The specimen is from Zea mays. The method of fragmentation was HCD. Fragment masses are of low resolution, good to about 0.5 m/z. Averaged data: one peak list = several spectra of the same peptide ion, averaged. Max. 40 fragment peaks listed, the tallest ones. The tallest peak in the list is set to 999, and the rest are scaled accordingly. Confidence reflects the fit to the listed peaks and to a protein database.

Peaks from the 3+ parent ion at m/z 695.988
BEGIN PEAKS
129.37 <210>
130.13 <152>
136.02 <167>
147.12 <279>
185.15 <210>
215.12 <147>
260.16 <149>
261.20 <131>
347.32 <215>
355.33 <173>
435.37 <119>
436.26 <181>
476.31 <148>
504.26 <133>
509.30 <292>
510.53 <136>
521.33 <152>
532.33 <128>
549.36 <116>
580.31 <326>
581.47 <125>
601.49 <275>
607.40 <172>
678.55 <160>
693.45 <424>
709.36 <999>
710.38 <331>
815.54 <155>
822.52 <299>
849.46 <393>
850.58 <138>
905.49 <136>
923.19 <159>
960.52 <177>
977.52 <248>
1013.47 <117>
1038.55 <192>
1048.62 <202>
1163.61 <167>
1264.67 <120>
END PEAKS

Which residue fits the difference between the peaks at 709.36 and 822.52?
They sit 113.16 apart, and that matches leucine or isoleucine (L/I) (residue mass 113.08).

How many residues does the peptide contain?
Length: 19 residues.

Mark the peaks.
ion	m/z
y1	147.12
y2	260.16
y3	347.32
b7^2	355.33
y4	476.31
b5	509.30
b6	580.31
b6 M+1	581.47
y5	607.40
b7	709.36
b7 M+1	710.38
b8	822.52
y7	849.46
y7 M+1	850.58
y8-17	960.52
y8	977.52
b10	1038.55
y9	1048.62
y10	1163.61
y11	1264.67

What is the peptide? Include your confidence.
HDGAQAELTDAQNQMESIK
ID confidence: very high
Other candidates: nothing close